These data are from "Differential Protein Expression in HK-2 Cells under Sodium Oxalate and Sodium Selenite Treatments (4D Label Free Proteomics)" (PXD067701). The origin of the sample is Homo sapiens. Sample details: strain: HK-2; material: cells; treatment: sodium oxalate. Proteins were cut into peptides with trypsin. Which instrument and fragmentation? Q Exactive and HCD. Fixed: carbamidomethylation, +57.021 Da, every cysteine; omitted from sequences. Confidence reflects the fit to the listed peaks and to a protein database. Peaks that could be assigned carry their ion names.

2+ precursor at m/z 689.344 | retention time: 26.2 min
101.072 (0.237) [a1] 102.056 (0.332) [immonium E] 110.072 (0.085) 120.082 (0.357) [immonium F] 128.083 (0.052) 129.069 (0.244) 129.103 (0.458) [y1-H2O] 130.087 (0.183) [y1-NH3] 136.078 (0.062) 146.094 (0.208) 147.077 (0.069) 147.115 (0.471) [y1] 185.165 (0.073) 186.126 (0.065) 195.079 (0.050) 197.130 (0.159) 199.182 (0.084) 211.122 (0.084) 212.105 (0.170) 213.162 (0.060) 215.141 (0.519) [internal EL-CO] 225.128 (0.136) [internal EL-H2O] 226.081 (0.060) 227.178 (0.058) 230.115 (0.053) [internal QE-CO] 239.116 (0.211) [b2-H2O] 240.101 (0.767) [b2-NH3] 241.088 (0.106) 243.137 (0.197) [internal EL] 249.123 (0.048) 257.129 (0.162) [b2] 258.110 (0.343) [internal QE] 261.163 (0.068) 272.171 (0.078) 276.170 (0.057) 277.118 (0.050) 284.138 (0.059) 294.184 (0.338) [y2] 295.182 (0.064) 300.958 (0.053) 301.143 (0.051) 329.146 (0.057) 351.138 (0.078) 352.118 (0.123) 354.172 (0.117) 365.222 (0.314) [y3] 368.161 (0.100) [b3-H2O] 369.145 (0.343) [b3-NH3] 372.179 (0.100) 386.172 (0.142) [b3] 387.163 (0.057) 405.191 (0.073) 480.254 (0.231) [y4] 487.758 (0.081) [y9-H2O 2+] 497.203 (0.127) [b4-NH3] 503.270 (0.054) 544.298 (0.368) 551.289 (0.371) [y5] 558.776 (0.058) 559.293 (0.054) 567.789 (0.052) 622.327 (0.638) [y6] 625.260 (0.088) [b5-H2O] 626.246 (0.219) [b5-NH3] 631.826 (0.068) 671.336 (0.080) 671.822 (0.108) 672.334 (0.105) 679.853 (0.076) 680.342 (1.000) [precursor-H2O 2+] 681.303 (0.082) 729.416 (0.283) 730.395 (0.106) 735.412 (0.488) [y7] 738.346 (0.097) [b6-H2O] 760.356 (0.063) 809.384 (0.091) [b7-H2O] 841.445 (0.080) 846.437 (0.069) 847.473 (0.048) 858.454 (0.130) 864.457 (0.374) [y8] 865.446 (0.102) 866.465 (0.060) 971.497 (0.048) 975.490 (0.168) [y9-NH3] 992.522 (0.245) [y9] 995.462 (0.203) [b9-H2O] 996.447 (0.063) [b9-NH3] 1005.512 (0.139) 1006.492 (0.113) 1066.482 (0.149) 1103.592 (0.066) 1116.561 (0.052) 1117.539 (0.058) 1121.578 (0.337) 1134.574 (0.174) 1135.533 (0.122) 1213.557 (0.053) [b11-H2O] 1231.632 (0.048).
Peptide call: QQEQELAADAFK
Probability correct: 0.99
Could also be: none in contention
Mods: none | Molecular formula: C59H92N16O22 | Monoisotopic mass: 1376.6572 Da | Share of listed intensity explained: 62% | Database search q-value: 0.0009 | Species: Homo sapiens | Neutral mass: 1376.673 Da | Termini: one end was not made by the enzyme | Residues whose order the peaks leave open: none